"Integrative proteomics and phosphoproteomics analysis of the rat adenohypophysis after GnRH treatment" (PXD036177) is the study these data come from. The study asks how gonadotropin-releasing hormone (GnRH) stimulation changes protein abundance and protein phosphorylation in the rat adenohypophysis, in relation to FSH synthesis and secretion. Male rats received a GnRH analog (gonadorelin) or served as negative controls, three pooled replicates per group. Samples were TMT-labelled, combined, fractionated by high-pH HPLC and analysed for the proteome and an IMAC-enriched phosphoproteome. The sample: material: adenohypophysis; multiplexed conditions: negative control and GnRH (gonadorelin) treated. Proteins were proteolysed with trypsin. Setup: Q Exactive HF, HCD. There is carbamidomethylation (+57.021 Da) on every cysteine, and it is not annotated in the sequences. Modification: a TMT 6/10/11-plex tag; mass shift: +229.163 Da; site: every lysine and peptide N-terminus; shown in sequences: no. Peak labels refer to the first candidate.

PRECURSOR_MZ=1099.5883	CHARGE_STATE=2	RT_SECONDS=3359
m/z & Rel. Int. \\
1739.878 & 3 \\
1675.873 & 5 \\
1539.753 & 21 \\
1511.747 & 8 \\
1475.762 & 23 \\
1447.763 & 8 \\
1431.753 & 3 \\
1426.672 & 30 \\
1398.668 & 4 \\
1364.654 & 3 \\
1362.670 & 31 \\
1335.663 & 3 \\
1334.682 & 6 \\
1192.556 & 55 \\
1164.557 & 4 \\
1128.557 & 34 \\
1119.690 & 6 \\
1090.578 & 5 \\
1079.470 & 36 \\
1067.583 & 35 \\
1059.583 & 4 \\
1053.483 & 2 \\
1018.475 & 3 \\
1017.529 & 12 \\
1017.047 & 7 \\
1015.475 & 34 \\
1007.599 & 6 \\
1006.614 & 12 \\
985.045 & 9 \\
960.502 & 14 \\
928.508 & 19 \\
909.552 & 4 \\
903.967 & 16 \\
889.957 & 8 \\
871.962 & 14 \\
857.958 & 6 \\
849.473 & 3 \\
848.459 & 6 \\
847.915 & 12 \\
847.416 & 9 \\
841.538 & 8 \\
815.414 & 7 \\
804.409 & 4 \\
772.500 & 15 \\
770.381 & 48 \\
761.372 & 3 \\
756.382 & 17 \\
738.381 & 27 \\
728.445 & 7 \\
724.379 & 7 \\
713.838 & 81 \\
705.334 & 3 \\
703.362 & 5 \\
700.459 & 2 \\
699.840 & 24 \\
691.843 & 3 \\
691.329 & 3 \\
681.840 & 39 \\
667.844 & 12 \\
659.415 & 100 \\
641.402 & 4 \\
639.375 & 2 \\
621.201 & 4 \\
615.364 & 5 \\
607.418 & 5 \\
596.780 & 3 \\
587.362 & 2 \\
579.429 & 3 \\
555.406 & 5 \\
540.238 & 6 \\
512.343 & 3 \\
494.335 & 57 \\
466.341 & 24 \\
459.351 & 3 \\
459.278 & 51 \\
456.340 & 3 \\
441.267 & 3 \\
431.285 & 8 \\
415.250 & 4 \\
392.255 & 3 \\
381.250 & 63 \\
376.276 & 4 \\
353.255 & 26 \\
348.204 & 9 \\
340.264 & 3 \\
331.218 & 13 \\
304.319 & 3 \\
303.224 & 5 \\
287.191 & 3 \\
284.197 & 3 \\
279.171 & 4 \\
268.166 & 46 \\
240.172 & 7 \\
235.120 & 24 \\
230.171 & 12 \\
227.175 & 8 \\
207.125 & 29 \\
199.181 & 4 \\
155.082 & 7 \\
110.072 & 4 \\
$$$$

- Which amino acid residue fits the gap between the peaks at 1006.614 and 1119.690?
  Difference 113.076, in line with leucine or isoleucine (L/I) (residue mass 113.084).

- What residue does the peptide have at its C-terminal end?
  Phenylalanine (F).

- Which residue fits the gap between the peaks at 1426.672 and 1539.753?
  The gap amounts to 113.081; the matching residue is leucine or isoleucine (L/I) at residue mass 113.084.

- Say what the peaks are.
  y2 +LF at 279.171 | y3 +L at 392.255 | y6 +PGL at 659.415 | y7 +L at 772.500 | y8 +H at 909.552 | y9 +P at 1006.614 | y10 +L at 1119.690 | y15 at 1739.878 | b1 +T at 331.218 | b2 +Q at 459.278 | b4 +PM[Oxidation] at 703.362 | b5 +T at 804.409 | b7 +CD at 1079.470 | b8 +L at 1192.556 | b10 +PH at 1426.672 | b10^2 at 713.838 | b11 +L at 1539.753 | b11^2 at 770.381 | b13^2 +PG at 847.416 | b14^2 +L at 903.967 | b15^2 +L at 960.502 | b16^2 +L at 1017.047 | b2-H2O at 441.267 | b7-CH4SO at 1015.475 | b8-CH4SO at 1128.557 | b10-CH4SO at 1362.670 | b10-NH3^2 at 705.334 | b11-CH4SO at 1475.762 | b11-H2O^2 at 761.372 | a1 at 303.224 | a2 at 431.285 | a8 at 1164.557 | a10 at 1398.668 | p-CH4SO^2 at 1067.583 | p-H2O^2 at 1090.578 | int PG at 155.082 | int LL-CO at 199.181 | int PH-CO at 207.125 | int LL at 227.175 | int PH at 235.120 | int LPG at 268.166 | int GLL at 284.197 | int LPH at 348.204 | int LPGL at 381.250 | int PGLLL at 494.335 | int PHLPGL at 615.364 | int PM[Oxidation]TCD at 621.201 | imm. H at 110.072 | intact tag at 230.171 | b13^2+i at 847.915

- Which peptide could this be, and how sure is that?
  TQPM[Oxidation]TCDLPHLPGLLLF
ID confidence: firm

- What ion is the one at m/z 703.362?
  mz=703.362; ion=b4; description=the first 4 residues (TQPM), charge 1+

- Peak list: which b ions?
  b1, b2, b4, b5, b7, b8, b10, b11, b13, b14, b15 and b16.